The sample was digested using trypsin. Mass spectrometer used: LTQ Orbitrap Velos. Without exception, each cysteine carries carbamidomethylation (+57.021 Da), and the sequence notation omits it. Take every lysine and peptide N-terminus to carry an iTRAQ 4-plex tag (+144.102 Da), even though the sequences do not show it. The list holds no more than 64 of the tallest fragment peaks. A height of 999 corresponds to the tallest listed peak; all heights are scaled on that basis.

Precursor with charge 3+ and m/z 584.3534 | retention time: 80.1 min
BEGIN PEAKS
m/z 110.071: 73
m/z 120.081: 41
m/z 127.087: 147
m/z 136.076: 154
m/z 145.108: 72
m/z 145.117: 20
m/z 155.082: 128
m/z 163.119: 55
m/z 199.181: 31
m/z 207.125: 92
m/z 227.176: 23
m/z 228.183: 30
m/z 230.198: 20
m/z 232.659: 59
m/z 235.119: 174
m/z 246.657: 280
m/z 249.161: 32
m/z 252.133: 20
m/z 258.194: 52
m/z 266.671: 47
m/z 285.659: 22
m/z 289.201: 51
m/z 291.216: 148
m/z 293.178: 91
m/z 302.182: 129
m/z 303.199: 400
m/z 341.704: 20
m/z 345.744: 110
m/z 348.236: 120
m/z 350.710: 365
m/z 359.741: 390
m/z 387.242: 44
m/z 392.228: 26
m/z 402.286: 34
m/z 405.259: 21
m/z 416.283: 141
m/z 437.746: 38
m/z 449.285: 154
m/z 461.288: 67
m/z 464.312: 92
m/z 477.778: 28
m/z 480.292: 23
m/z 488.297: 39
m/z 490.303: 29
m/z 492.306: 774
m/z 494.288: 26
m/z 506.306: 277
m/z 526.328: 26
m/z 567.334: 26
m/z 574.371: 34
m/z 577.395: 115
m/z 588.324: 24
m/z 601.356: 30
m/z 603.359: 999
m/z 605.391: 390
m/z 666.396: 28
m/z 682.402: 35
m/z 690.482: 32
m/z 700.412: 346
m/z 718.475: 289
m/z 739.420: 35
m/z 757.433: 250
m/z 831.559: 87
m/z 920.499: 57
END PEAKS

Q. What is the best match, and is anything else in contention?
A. LPHLLLYGPPGTGK [0.99]

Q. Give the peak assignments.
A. 603.359 y5 | 492.306 b3 | 303.199 b4^2 | 605.391 b4 | 359.741 b5^2 | 350.710 y6^2 | 700.412 y6 | 718.475 b5 | 246.657 b3^2 | 506.306 y4 | 757.433 y7 | 235.119 int. PH | 449.285 y3 | 136.076 Imm-Y | 291.216 y1 | 127.087 int. GP-CO | 416.283 b6^2 | 302.182 y5^2 | 155.082 int. GP | 348.236 y2 | 577.395 a4 | 207.125 int. PH-CO | 464.312 a3 | 293.178 y5-H2O^2 | 831.559 b6 | 110.071 Imm-H | 461.288 int. PHLL | 920.499 y8 | 258.194 b1 | 488.297 y4-H2O | 682.402 y6-H2O | 739.420 y7-H2O | 574.371 int. PHLLL | 690.482 a5 | 199.181 int. LL-CO | 526.328 b8^2 | 227.176 int. LL | 341.704 y6-H2O^2 | 230.198 a1 | 252.133 int. GPP